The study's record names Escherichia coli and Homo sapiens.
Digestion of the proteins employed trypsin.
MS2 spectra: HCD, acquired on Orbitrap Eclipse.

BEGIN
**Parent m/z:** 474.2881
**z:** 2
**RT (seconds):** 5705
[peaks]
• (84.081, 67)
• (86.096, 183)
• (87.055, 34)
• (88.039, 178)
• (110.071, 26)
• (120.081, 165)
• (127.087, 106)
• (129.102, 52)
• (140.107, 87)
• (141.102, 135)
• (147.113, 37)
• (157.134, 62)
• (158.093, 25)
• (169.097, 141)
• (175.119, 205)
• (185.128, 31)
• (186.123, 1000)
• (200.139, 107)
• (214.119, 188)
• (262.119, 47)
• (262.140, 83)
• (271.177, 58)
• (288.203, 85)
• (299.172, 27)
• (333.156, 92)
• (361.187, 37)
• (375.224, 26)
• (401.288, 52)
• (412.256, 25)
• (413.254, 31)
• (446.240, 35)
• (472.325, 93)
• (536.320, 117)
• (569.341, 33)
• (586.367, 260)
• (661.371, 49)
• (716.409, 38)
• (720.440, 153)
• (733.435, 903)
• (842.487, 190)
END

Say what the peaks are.
y1 175.12
y2 288.20
y4 536.32
y5 720.44
b3 412.26
y1-NH3 158.09
y2-NH3 271.18
a1 87.06
a2 200.14
L/I immonium 86.10
F immonium 120.08

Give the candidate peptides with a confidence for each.
1. NLK(prop)TFLR (0.85)
2. GLGATFILR (0.10)

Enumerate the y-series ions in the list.
y1, y2, y4 and y5.

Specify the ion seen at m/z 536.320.
m/z 536.320, ion y4, the last 4 residues (TFLR), charge 1+.

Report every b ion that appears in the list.
b3.